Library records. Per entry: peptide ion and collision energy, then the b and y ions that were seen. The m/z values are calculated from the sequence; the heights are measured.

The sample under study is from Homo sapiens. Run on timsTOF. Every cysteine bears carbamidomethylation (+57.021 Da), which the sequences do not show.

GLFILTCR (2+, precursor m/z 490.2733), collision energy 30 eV
318.18 68 b3
436.20 100 y3
549.28 73 y4
662.37 61 y5
809.43 59 y6

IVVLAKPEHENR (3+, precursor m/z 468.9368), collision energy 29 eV
213.16 30 b2
278.14 10 y4²⁺
289.16 4 y2
312.23 10 b3
361.25 6 b7²⁺
391.18 49 y6²⁺
418.20 11 y3
455.23 11 y7²⁺
490.75 6 y8²⁺
547.29 33 y9²⁺
555.26 8 y4
596.83 98 y10²⁺
646.36 24 y11²⁺
684.31 13 y5
781.36 100 y6
909.45 6 y7
980.49 6 y8
1093.57 5 y9

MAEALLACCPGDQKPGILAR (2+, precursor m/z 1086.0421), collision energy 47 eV
359.24 70 y3
626.40 57 y6
629.33 61 b6
700.37 74 b7
882.55 76 y8
1020.43 74 b9
1417.59 100 b13

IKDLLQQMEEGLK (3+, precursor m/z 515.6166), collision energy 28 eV
317.22 51 y3
356.22 73 b6²⁺
357.21 58 b3
446.26 36 y4
470.30 52 b4
538.28 68 y9²⁺
575.30 55 y5
583.38 29 b5
706.34 100 y6
711.44 45 b6
716.38 41 y12²⁺
834.40 40 y7
839.50 32 b7
962.46 46 y8